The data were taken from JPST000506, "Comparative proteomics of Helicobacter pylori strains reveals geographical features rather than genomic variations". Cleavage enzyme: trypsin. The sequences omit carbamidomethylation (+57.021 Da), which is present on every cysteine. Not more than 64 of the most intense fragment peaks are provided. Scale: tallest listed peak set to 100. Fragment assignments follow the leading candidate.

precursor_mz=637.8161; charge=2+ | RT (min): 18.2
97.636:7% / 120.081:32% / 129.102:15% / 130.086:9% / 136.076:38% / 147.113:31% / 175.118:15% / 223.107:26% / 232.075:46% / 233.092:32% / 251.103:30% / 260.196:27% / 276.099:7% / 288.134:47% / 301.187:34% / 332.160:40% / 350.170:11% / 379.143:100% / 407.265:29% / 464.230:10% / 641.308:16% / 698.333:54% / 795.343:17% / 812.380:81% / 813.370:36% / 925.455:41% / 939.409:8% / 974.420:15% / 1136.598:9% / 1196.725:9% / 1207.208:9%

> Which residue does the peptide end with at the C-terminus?
Arginine (R).

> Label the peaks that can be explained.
[(812.380, "y8"), (698.333, "y7"), (925.455, "y9"), (332.160, "b3-H2O"), (136.076, "Imm-Y"), (233.092, "b2-H2O"), (251.103, "b2"), (223.107, "a2"), (795.343, "y8-NH3"), (641.308, "y6"), (175.118, "y1"), (350.170, "b3")]

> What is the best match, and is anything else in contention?
1. YSVLNGGASNHR | 0.99